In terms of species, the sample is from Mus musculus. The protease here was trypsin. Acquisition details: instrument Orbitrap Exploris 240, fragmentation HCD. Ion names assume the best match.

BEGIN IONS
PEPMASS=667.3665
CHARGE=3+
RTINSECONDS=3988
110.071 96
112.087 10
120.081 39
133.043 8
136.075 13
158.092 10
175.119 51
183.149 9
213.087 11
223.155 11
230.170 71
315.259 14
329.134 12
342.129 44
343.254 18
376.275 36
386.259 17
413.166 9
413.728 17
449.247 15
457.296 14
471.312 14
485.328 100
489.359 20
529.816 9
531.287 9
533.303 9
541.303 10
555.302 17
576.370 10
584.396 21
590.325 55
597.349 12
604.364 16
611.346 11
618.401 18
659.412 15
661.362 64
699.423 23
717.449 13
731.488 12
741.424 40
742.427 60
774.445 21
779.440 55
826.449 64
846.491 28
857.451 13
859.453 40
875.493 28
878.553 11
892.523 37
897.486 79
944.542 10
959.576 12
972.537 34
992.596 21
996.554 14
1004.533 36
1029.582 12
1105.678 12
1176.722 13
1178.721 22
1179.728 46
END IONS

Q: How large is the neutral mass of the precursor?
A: 1999.078 Da = 3 × (m/z − 1.00728).

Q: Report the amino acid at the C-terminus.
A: Arginine (R)

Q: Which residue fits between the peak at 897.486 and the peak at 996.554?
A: Gap of 99.068 observed, consistent with residue mass 99.068 for valine (V).

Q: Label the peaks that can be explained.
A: 175.119 y1+ +R | 533.303 y5+ | 590.325 y6+ +G | 661.362 y7+ +A | 774.445 y8+ +L | 875.493 y9+ +T | 1004.533 y10+ +E | 857.451 y17++ | 386.259 b2+ +[+229.1629]-GV | 485.328 b3+ +V | 826.449 b6+ +PED | 897.486 b7+ +A | 996.554 b8+ +V | 158.092 y1-NH3+ | 342.129 internal PED | 413.166 internal PEDA | 112.087 imm R-NH3 | 230.170 intact tag

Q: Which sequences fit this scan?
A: {"[+229.1629]-GVVPEDAVETLAGSLGTR": "confident"}
Looks chimeric with: [+229.1629]-LNFLEIK[+229.1629] [z=2] - 376.275 y1+ | 457.296 b2+ | 489.359 y2+ | 604.364 b3+ | 618.401 y3+ | 717.449 b4+ | 731.488 y4+ | 846.491 b5+ | 878.553 y5+ | 959.576 b6+ | 992.596 y6+